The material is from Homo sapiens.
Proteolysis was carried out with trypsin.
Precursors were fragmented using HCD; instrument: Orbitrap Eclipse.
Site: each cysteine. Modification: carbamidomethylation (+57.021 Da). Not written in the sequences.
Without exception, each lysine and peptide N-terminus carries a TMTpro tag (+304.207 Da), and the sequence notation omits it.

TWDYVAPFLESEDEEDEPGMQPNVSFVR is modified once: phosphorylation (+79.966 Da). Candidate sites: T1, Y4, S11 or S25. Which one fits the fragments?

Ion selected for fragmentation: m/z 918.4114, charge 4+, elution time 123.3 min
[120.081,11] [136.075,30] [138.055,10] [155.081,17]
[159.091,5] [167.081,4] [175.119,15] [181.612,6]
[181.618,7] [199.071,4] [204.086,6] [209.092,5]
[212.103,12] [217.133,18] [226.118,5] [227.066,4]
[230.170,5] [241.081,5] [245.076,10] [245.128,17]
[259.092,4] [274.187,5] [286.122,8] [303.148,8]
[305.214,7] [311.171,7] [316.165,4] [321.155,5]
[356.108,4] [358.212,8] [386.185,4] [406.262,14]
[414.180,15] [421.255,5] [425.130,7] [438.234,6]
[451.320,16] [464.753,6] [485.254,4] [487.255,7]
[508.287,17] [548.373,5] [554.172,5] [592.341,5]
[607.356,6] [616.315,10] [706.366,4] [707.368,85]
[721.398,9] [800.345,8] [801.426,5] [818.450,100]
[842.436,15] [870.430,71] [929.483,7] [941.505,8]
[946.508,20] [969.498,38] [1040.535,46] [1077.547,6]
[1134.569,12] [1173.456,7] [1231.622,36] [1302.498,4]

The site is S11: TWDYVAPFLES[Phospho]EDEEDEPGMQPNVSFVR. The assignment to S11 agrees with b4+ at 870.430, b5+ at 969.498 and b6+ at 1040.535, while the assignment to Y4 does not. S11 accounts for b3+ at 707.368, b4+ at 870.430 and b6+ at 1040.535, which T1 cannot do. The site that agrees with y7+ at 818.450, y8+ at 946.508 and y11+ at 1231.622 is S11 and not S25.

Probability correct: 0.99
Peak assignments: 175.119 y1+, 274.187 y2+, 421.255 y3+, 508.287 y4+, 607.356 y5+, 721.398 y6+, 818.450 y7+, 946.508 y8+, 1077.547 y9+, 1134.569 y10+, 1231.622 y11+, 616.315 y11++, 406.262 b1+, 592.341 b2+, 707.368 b3+, 870.430 b4+, 969.498 b5+, 1040.535 b6+, 801.426 y7-NH3+, 929.483 y8-NH3+, 464.753 y8-H2O++, 842.436 a4+, 941.505 a5+, 155.081 internal-PG, 212.103 internal-PN, 217.133 internal-PF-CO, 226.118 internal-QP, 227.066 internal-ED-H2O, 241.081 internal-EE-H2O, 245.076 internal-ED, 245.128 internal-PF, 259.092 internal-EE, 286.122 internal-PGM, 311.171 internal-PNV, 316.165 internal-APF, 358.212 internal-PFL, 414.180 internal-PGMQ, 487.255 internal-PFLE, 120.081 Imm-F, 136.075 Imm-Y, 159.091 Imm-W, 305.214 tag ion